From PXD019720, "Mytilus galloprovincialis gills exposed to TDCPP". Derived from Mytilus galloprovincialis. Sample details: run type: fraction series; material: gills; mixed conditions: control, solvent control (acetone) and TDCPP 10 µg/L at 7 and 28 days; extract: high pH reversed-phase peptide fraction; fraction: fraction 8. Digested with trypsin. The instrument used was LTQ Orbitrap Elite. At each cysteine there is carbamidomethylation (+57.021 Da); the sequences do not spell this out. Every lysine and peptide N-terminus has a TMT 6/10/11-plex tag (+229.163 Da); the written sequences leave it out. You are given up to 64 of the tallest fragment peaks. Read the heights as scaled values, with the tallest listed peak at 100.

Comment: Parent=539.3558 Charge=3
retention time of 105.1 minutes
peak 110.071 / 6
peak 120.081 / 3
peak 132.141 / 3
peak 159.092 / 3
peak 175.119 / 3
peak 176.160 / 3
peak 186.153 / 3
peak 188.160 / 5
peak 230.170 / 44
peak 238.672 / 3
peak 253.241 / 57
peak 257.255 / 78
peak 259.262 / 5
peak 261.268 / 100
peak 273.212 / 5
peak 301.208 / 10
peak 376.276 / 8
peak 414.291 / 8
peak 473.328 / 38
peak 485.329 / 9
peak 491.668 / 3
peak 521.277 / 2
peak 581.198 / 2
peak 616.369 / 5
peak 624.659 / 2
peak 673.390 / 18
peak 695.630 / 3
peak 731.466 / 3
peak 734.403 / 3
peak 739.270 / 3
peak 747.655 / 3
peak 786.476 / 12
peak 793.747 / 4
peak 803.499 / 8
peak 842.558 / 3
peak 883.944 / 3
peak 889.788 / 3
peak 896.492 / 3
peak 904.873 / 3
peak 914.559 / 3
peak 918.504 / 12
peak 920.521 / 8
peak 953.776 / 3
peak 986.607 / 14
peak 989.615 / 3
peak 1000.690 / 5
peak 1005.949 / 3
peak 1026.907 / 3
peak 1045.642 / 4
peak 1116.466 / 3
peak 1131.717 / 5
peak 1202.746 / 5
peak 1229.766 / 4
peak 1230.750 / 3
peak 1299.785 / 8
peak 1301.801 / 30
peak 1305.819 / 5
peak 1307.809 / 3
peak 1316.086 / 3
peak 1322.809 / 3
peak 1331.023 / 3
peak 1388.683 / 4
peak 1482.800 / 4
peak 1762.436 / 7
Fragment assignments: 230.170 is intact tag; 273.212 is a1; 301.208 is b1; 376.276 is y1; 414.291 is b2; 473.328 is y2; 485.329 is b3; 616.369 is b4; 673.390 is b5; 786.476 is b6; 1000.690 is y5
Best candidate: ALAMGLKPK [confident, 99%]
Chemical formula: C66[13C]12H137N14[15N]3O16S; Matched intensity: 26%; Bonds covered: 8 of 8; From protein: acetyl-CoA C-acyltransferase (MGAL_10B049419, A0A8B6C1E9); Observed mass: 1615.046 Da